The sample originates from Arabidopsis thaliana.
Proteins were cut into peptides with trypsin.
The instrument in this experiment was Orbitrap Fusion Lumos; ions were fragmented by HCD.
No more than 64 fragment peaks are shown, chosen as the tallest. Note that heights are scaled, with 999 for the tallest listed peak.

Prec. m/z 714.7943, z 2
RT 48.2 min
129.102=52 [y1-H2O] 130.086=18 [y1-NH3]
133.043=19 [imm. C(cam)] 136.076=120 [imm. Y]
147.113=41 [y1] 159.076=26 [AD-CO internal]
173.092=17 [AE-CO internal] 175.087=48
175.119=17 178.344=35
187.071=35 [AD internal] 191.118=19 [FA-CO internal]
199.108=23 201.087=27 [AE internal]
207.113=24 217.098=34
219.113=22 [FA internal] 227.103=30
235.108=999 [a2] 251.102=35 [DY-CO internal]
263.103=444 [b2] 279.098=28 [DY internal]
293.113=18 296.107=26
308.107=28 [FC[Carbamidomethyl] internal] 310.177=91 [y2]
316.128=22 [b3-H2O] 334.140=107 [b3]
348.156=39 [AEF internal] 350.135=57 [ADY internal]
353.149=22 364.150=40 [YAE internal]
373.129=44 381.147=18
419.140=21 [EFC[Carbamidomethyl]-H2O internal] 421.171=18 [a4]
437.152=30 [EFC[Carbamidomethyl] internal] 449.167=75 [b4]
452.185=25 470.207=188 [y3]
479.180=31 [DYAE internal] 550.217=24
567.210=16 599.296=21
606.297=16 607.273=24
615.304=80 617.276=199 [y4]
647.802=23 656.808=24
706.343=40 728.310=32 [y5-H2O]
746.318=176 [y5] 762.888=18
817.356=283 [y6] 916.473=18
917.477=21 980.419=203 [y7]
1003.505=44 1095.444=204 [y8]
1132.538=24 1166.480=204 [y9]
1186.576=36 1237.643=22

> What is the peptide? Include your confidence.
DFADYAEFC[Carbamidomethyl]YK
Match confidence: 99%

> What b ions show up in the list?
b2, b3 and b4.